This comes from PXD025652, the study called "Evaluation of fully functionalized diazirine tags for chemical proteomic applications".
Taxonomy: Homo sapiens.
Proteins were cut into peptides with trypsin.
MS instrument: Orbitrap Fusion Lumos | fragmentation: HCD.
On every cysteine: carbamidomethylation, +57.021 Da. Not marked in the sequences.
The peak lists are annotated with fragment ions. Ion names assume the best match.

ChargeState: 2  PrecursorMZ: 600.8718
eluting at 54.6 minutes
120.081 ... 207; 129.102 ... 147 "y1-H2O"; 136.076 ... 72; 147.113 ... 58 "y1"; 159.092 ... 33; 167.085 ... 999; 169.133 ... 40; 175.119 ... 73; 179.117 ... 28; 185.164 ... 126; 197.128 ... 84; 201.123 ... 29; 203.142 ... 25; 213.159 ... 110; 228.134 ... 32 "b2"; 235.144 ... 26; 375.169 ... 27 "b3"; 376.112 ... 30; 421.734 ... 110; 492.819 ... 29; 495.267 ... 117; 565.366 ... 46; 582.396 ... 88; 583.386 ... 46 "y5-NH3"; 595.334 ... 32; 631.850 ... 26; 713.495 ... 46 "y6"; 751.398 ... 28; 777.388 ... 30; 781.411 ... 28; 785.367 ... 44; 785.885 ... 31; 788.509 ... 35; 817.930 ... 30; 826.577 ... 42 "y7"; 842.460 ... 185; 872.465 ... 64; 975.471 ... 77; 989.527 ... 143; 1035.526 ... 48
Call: LNM(+15.99)ILVQILK
How sure: 0.90
Modified residues: oxidation on M3; Chemical formula: C55H101N13O14S; Mass error: -1.8 ppm; Explained intensity: 11%; Cleavages seen: 4 of 9; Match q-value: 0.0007; Protein match: Exportin-1 (XPO1, O14980); Location: 130-139; Observed mass: 1199.729 Da